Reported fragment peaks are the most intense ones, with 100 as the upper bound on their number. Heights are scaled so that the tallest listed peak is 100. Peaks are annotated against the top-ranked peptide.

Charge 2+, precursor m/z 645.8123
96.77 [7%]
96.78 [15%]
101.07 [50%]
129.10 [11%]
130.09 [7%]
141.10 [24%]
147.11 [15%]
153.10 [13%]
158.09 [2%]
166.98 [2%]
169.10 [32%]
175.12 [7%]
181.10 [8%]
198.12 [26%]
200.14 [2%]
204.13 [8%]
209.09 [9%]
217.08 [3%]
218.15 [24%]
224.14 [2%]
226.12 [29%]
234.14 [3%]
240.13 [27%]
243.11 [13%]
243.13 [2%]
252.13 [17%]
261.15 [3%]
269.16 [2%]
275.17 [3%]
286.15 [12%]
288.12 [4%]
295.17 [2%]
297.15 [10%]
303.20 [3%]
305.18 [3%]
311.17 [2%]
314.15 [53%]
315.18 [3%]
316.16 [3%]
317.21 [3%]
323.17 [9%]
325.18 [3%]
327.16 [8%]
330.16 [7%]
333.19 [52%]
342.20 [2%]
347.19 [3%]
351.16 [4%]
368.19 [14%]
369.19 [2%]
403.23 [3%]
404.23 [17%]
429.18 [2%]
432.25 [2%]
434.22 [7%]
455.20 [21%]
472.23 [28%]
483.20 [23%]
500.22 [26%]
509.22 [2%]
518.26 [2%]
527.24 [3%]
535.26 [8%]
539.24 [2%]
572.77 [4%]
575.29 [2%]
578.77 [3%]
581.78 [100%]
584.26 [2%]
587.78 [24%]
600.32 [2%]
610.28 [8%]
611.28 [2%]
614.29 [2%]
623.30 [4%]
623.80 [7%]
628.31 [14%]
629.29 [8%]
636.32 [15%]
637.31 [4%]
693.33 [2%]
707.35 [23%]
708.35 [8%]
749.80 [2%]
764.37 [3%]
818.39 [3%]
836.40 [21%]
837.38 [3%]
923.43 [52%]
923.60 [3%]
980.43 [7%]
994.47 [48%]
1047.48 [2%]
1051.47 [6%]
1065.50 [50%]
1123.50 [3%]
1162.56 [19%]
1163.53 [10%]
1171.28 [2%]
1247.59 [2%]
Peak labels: {"147.11": "y1", "218.15": "y2", "347.19": "y3", "434.22": "y4", "535.26": "y5", "636.32": "y6", "707.35": "y7", "836.40": "y8", "923.43": "y9", "994.47": "y10", "1065.50": "y11", "1162.56": "y12", "581.78": "y12^2", "226.12": "b2", "297.15": "b3", "368.19": "b4", "584.26": "b6", "129.10": "y1-H2O", "130.09": "y1-NH3", "200.14": "y2-H2O", "330.16": "y3-NH3", "818.39": "y8-H2O", "572.77": "y12-H2O^2", "101.07": "a1", "198.12": "a2", "269.16": "a3", "141.10": "int PA-CO", "169.10": "int PA", "217.08": "int SE", "240.13": "int PAA"}
Leading candidate: [Carbamidomethyl]-APAASEATTSEAK (80%); alternatively anything else (20%)
Observed mass: 1289.610 Da

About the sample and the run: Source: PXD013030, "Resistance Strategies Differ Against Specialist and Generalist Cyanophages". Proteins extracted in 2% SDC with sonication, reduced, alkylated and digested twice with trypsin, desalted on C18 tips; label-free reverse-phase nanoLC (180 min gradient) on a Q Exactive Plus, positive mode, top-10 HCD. Proteins were digested with trypsin. Fragmentation type: HCD.